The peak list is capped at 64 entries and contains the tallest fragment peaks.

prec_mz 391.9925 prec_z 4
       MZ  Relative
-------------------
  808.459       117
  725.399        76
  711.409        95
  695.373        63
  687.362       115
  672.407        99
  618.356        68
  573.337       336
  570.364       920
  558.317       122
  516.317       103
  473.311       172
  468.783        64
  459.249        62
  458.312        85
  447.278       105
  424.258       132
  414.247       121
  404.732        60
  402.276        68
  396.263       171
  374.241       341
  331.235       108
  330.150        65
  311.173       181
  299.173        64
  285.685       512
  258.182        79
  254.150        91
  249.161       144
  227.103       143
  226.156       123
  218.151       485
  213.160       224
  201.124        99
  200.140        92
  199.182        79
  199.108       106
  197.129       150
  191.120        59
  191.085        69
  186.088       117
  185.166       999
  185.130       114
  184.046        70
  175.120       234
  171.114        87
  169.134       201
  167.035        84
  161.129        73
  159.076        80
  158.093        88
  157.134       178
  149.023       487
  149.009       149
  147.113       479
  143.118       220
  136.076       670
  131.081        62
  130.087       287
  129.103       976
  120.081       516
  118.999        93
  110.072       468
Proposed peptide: KPPKKEDIINAIAK
ID confidence: 0.99
PTMs: none; Molecular formula: C71H125N19O20; Calculated mass: 1563.9348 Da; Explained intensity: 25%; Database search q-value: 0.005
Marked peaks:
mz,ion
129.103,y1-H2O
130.087,y1-NH3
147.113,y1
200.140,y2-H2O
201.124,y2-NH3
218.151,y2
226.156,b2
331.235,y3
402.276,y4
468.783,b8^2+
516.317,y5
573.337,b10-H2O^2+

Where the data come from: Species in the dataset: Candidatus Kuenenia stuttgartensis and Candidatus Brocadia sapporoensis. Conditions of this sample: material: enrichment culture biomass. The protease here was trypsin. Tandem mass spectra were obtained on Q Exactive by means of HCD fragmentation.